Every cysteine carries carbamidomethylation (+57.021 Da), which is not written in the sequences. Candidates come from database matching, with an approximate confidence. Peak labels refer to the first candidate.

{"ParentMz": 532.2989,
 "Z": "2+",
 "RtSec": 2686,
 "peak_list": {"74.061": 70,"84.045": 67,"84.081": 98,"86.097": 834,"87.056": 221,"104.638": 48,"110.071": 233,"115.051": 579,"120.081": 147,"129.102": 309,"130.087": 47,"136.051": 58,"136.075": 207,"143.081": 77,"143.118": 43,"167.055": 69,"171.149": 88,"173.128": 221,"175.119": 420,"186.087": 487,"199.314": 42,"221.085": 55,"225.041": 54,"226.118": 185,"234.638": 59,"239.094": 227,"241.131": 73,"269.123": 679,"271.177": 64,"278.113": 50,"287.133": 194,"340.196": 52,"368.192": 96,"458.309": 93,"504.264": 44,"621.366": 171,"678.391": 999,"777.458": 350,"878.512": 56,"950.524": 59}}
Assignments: imm(T) (74.061); imm(L/I) (86.097); a1 (87.056); b1 (115.051); imm(Y) (136.075); y1 (175.119); b2 (186.087); b3-H2O (269.123); y2-NH3 (271.177); int. GYG (278.113); b3 (287.133); b4-H2O (368.192); y4 (458.309); y5 (621.366); y6 (678.391); y7 (777.458); y8 (878.512)
Likeliest peptide: (+43.01)-AATVGYGILR
Assignment confidence: 99%
Modifications: carbamylation on the N-terminus
Formula: C47H78N14O14
Calculated mass: 1062.5822 Da
Bond coverage: 7 of 9
Protein's organism: Homo sapiens
Measured neutral mass: 1062.583 Da
Residues whose order the peaks leave open: G7-L9

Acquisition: The sample derives from Homo sapiens. Conditions of this sample: material: lung tissue; clinical group: adjacent non-tumor lung; method: label-free LC-MS/MS, Q Exactive, basic reversed-phase fractionation; fraction: bRPLC fraction 09. Cleavage enzyme: trypsin. Peptides were fragmented with HCD.